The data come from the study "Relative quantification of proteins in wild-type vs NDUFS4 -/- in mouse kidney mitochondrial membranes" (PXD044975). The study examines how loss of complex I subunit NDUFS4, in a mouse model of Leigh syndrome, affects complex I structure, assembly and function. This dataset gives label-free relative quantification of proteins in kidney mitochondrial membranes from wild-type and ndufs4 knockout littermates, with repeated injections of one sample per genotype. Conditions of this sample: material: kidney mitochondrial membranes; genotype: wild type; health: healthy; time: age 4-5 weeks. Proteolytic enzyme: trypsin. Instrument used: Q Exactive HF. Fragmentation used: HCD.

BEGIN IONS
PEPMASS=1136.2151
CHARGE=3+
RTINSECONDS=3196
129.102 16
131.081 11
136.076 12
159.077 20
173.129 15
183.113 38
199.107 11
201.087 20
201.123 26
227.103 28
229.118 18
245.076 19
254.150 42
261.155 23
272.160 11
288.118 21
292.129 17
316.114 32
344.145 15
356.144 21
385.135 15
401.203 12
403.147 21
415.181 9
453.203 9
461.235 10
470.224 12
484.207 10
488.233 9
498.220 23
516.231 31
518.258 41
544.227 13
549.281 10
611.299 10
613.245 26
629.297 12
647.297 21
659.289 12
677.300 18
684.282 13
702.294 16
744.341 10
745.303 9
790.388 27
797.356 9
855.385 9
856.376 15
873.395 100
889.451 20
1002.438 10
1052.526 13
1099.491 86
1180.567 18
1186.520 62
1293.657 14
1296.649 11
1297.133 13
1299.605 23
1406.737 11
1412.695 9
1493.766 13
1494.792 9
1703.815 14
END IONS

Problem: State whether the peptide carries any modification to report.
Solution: The answer is no.

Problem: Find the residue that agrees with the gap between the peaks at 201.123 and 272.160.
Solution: Delta = 71.037; match: alanine (A) (residue mass 71.037).

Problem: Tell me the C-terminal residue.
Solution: K, that is, lysine.

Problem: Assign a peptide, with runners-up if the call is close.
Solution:
1) LSAEDLDAPGSPNSHIVYQLLSPEPEEGAENK: high

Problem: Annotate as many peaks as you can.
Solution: 129.102 -> y1-H2O, 131.081 -> y2++, 136.076 -> immonium Y, 159.077 -> SA internal, 173.129 -> a2, 183.113 -> b2-H2O, 199.107 -> PE-CO internal, 201.087 -> AE internal, 201.123 -> b2, 227.103 -> PE internal, 229.118 -> DL internal, 245.076 -> ED internal, 254.150 -> b3-H2O, 261.155 -> y2, 272.160 -> b3, 288.118 -> SAE internal, 292.129 -> YQ internal, 316.114 -> AED internal, 344.145 -> DLD internal, 356.144 -> EPE internal, 401.203 -> b4, 403.147 -> SAED internal, 415.181 -> DLDA internal, 461.235 -> y4, 484.207 -> PEEGA internal, 488.233 -> a5, 498.220 -> b5-H2O, 516.231 -> b5, 518.258 -> y5, 549.281 -> PNSHI internal, 611.299 -> b6-H2O, 613.245 -> PEEGAE internal, 647.297 -> y6, 744.341 -> b7, 855.385 -> y8-H2O, 856.376 -> y8-NH3, 873.395 -> y8, 1002.438 -> y9, 1099.491 -> y10, 1186.520 -> y11, 1299.605 -> y12, 1412.695 -> y13, 1703.815 -> b17

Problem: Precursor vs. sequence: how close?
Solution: The theoretical value, m/z 1136.2144, yields a relative error of +0.7 ppm.

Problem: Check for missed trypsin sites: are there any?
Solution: Zero.

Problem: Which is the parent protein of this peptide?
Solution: Cadherin-16 (Cdh16, O88338), residues 360 to 391.

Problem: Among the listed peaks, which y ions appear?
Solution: y2, y4, y5, y6, y8, y9, y10, y11, y12 and y13.